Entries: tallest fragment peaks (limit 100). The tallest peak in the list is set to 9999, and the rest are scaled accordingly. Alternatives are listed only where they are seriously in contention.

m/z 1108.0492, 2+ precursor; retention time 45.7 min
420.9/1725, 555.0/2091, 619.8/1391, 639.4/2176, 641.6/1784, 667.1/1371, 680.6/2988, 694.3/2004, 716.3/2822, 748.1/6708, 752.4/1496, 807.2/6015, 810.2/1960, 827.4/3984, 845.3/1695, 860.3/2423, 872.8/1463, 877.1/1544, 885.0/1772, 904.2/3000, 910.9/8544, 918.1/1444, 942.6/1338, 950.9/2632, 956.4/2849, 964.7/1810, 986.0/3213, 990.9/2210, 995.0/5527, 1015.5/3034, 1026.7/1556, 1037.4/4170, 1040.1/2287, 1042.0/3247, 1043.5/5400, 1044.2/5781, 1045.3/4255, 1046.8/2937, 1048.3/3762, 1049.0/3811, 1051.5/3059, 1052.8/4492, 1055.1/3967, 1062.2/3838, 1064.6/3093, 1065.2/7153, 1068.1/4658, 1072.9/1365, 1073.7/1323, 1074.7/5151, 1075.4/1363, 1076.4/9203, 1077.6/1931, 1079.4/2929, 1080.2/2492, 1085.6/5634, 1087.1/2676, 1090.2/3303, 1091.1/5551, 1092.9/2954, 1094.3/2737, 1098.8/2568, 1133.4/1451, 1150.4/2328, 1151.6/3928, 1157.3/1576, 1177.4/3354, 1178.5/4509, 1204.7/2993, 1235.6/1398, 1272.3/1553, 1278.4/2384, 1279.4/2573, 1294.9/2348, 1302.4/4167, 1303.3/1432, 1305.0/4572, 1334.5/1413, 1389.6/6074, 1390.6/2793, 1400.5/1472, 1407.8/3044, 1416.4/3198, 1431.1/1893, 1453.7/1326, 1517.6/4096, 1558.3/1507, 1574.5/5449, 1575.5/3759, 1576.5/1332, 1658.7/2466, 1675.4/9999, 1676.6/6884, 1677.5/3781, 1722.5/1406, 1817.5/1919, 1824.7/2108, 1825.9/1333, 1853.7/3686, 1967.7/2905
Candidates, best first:
- ILAQITGTEHLTESENDNTK at M+1 (prob. 80%)
- ILAQ[Deamidated]ITGTEHLTESENDNTK (prob. 10%)
The 1 Da shift has two readings: isotope or deamidation.
Measured neutral mass: 2214.084 Da (M+1 peak)
Annotation under the best match: {"807.2": "y7", "1037.4": "y9", "1150.4": "y10", "1416.4": "y12", "1517.6": "y13", "1574.5": "y14", "1675.4": "y15", "1064.6": "b10", "1177.4": "b11", "1278.4": "b12", "1133.4": "y10-NH3", "1658.7": "y15-NH3", "1389.6": "b13-H2O", "1575.5": "y14 M+1"}

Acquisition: For digestion, trypsin was used. Ion dissociation was performed by CID. Fragment m/z values are accurate only to about 0.5.